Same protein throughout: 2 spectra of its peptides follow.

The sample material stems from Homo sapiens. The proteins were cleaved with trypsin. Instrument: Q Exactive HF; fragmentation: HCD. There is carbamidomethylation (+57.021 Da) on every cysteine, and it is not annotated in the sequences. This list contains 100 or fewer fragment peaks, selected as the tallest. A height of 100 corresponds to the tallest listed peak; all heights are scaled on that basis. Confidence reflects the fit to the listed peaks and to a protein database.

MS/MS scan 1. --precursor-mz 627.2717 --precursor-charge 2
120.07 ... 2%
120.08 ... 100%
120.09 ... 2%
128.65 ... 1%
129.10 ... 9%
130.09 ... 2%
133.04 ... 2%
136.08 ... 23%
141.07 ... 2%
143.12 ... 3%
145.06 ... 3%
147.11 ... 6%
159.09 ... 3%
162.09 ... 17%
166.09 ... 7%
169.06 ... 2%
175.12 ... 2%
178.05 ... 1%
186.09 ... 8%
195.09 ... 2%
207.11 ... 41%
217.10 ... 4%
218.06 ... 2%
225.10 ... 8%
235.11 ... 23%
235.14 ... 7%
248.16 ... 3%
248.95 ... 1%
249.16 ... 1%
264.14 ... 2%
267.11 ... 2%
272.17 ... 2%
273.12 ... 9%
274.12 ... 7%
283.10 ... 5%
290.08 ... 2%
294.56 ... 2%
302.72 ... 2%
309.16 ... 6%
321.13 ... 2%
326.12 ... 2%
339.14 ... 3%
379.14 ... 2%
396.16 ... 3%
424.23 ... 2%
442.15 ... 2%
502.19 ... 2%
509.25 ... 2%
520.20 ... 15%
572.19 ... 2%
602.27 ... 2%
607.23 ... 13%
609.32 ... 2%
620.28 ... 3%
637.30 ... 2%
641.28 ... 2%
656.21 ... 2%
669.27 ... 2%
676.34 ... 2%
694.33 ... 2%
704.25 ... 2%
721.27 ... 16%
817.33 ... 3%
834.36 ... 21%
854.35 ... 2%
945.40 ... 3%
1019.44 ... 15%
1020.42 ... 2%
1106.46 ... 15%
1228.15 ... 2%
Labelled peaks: 120.08 is imm. F, 133.04 is imm. C(cam), 145.06 is SG internal, 166.09 is y1, 186.09 is GQ internal, 195.09 is HG internal, 207.11 is a2, 217.10 is b2-H2O, 218.06 is GC internal, 225.10 is SH internal, 235.11 is b2, 264.14 is a3, 273.12 is SGQ internal, 274.12 is b3-H2O, 321.13 is NSH-H2O internal, 326.12 is y2, 339.14 is NSH internal, 396.16 is NSHG internal, 442.15 is SHGC internal, 502.19 is y4-H2O, 520.20 is y4, 607.23 is y5, 704.25 is y6-NH3, 721.27 is y6, 817.33 is y7-NH3, 834.36 is y7, 945.40 is y8-NH3, 1019.44 is y9, 1106.46 is y10
Peptide: FSGQLNSHGCF
Posterior probability: 0.99

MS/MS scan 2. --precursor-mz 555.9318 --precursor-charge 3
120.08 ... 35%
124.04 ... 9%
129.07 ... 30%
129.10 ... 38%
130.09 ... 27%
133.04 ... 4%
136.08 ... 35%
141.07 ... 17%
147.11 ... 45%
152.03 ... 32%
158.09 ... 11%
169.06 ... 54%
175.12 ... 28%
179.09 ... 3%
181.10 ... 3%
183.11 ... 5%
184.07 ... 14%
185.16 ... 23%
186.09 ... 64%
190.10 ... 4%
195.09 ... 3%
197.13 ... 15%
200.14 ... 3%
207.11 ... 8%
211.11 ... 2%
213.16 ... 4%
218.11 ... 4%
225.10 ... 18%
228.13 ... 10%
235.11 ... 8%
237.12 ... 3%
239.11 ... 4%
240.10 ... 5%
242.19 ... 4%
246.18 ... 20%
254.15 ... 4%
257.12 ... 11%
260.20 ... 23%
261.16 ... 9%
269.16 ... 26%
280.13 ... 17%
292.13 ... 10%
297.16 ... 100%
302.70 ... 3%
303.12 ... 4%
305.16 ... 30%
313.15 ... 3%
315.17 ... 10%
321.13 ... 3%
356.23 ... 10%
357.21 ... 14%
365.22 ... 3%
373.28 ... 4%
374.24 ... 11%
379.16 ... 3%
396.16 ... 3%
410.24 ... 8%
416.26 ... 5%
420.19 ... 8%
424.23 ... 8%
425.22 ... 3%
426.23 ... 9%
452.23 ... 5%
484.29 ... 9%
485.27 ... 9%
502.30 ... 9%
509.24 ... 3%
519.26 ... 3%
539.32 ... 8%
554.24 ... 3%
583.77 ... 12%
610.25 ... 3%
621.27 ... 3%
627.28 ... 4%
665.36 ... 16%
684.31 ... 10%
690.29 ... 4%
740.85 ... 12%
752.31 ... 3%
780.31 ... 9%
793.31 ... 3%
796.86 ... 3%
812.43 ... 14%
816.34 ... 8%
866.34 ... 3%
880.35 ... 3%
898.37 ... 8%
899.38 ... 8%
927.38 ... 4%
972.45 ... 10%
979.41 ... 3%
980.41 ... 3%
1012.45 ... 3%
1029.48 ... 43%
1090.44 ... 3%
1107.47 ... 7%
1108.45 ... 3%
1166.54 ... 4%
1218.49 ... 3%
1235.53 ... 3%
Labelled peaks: 120.08 is imm. F, 129.10 is y1-H2O, 130.09 is y1-NH3, 133.04 is imm. C(cam), 136.08 is imm. Y, 147.11 is y1, 158.09 is a2, 169.06 is b2-NH3, 186.09 is b2, 246.18 is y2, 297.16 is LNS-H2O internal, 315.17 is LNS internal, 356.23 is y3-H2O, 357.21 is y3-NH3, 374.24 is y3, 396.16 is NSHG internal, 420.19 is YQQ internal, 484.29 is y4-H2O, 485.27 is y4-NH3, 502.30 is y4, 519.26 is YQQV internal, 583.77 is y9++, 627.28 is y10++, 665.36 is y5, 684.31 is y11++, 740.85 is y12++, 812.43 is y6, 972.45 is y7, 1012.45 is y8-NH3, 1029.48 is y8, 1166.54 is y9
Peptide: GQLNSHGCFYQQVK
Posterior probability: 0.99

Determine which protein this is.
Alpha-2-macroglobulin (A2M, P01023).

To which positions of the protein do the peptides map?
FSGQLNSHGCF (290-300), GQLNSHGCFYQQVK (292-305).

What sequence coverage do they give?
16 of 1474 residues covered (1%).